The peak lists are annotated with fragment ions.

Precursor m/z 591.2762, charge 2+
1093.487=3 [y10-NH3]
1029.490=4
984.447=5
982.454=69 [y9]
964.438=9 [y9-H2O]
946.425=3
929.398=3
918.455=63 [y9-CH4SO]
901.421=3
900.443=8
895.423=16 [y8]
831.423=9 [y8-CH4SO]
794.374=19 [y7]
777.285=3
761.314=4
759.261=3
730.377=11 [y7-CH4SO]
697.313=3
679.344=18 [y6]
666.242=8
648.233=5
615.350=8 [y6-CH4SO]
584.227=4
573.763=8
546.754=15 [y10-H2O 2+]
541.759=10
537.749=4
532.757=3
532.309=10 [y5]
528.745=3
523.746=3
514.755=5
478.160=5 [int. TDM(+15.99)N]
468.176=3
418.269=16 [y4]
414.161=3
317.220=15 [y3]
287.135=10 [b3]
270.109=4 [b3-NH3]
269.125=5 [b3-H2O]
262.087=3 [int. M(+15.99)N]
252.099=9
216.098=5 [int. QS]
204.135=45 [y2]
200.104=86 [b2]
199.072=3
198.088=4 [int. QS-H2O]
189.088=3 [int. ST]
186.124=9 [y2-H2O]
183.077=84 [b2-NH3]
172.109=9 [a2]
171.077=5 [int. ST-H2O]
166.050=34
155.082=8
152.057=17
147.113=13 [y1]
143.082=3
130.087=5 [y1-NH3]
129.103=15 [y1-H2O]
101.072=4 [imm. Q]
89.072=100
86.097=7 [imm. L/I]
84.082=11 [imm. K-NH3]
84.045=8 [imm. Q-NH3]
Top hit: AQSTDM(+15.99)NTLGK (prob. 99%)
Elemental formula: C46H80N14O20S
Mass error: -1.3 ppm
Cleavages seen: 9 of 10
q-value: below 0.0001
Protein: Manganese/iron superoxide dismutase C-terminal domain-containing protein (FUG_LOCUS426011, A0A2H3HBB1)
Protein positions: 183-193
Observed mass: 1180.538 Da

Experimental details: The sample derives from Fusarium graminearum. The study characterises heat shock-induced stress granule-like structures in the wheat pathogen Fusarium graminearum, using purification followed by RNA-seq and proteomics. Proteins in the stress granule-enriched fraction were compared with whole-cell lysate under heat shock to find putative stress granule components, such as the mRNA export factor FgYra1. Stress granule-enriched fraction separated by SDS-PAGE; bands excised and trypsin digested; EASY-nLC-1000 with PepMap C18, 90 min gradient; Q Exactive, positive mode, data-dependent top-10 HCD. Sample details: extract: stress granule-enriched fraction. Protease used: trypsin. Mass spectrometer: Q Exactive.